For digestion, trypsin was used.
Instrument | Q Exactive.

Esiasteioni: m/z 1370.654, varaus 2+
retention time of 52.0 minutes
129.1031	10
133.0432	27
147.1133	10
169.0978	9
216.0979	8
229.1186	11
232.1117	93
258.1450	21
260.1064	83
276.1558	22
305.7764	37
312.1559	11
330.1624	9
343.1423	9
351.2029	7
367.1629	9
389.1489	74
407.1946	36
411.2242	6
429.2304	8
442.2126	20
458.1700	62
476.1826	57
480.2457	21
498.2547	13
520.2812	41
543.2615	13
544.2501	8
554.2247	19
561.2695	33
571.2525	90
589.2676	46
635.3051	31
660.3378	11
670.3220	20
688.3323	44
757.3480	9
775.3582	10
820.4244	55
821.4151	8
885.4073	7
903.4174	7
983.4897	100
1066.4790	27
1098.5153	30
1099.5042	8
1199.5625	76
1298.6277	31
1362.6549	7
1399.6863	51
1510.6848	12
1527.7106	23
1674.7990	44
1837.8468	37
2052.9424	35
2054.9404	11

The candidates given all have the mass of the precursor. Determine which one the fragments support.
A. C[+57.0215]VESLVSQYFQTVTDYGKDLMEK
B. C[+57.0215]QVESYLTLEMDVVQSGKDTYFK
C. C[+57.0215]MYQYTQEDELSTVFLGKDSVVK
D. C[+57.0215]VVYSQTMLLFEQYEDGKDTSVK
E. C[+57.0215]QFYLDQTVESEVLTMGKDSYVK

A fits best. The number of matched b and y ions is 23 for A, 1 for B, 1 for C, 3 for D and 1 for E.

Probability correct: 90%
Peak identities: 147.1133 is y1, 276.1558 is y2, 407.1946 is y3, 520.2812 is y4, 635.3051 is y5, 820.4244 is y7, 983.4897 is y8, 1098.5153 is y9, 1199.5625 is y10, 1298.6277 is y11, 1399.6863 is y12, 1527.7106 is y13, 1674.7990 is y14, 1837.8468 is y15, 2052.9424 is y17, 260.1064 is b2, 389.1489 is b3, 476.1826 is b4, 589.2676 is b5, 688.3323 is b6, 775.3582 is b7, 903.4174 is b8, 1066.4790 is b9, 129.1031 is y1-18, 258.1450 is y2-18, 1510.6848 is y13-17, 458.1700 is b4-18, 571.2525 is b5-18, 670.3220 is b6-18, 757.3480 is b7-18, 885.4073 is b8-18, 133.0432 is a1, 232.1117 is a2, 561.2695 is a5, 660.3378 is a6, 216.0979 is int. SQ, 229.1186 is int. VE